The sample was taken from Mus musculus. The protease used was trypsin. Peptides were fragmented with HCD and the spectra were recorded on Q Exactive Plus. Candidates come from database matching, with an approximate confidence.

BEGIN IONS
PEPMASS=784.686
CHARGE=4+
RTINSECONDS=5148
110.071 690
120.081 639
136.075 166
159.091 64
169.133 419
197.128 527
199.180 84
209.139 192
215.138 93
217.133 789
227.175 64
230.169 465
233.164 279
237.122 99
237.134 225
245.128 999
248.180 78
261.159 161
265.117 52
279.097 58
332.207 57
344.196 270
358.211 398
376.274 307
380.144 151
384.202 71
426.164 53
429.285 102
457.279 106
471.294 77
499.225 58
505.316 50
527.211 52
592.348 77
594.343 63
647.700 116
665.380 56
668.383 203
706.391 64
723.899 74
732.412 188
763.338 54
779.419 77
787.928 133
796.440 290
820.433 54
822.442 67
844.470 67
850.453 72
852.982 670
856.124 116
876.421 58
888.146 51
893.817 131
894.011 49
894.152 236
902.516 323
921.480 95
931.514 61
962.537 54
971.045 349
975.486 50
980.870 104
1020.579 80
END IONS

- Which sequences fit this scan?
  VPFILTYDFVHVIQQGK(tmt)TNNSEK(tmt) (0.99)

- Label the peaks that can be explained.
  245.13 int PF, 217.13 int PF-CO, 110.07 imm H, 852.98 y11²⁺, 120.08 imm F, 197.13 b2, 230.17 whole tag, 169.13 a2, 358.21 int PFI, 971.05 y13²⁺, 902.52 y12²⁺, 376.27 y1, 796.44 y10²⁺, 233.16 int FI-CO, 344.20 b3, 894.15 y19³⁺ 13C, 237.13 int VH, 668.38 y8²⁺, 209.14 int VH-CO, 732.41 y9²⁺, 136.08 imm Y, 261.16 int FI, 380.14 int TYD, 787.93 y10-NH3²⁺, 893.82 y19³⁺, 856.12 y18³⁺, 647.70 y13³⁺, 457.28 b4, 429.29 a4, 237.12 int TY-CO, 921.48 y6, 215.14 int LT, 199.18 int IL-CO, 1020.58 y14²⁺, 471.29 int PFIL, 592.35 y3, 723.90 y9-NH3²⁺, 384.20 int FVH, 822.44 y17³⁺, 844.47 y11-NH3²⁺, 706.39 y4, 227.18 int IL, 931.51 y20³⁺, 499.23 int DFVH, 279.10 int YD, 820.43 y5, 962.54 y13-NH3²⁺, 426.16 int YDF, 265.12 int TY, 527.21 int TYDF, 505.32 y2, 894.01 y12-NH3²⁺

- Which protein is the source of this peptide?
  Phosphatidylinositol 4,5-bisphosphate 3-kinase catalytic subunit delta isoform (Pik3cd, O35904), residues 929 to 951; number of other genes with the same peptide: 1.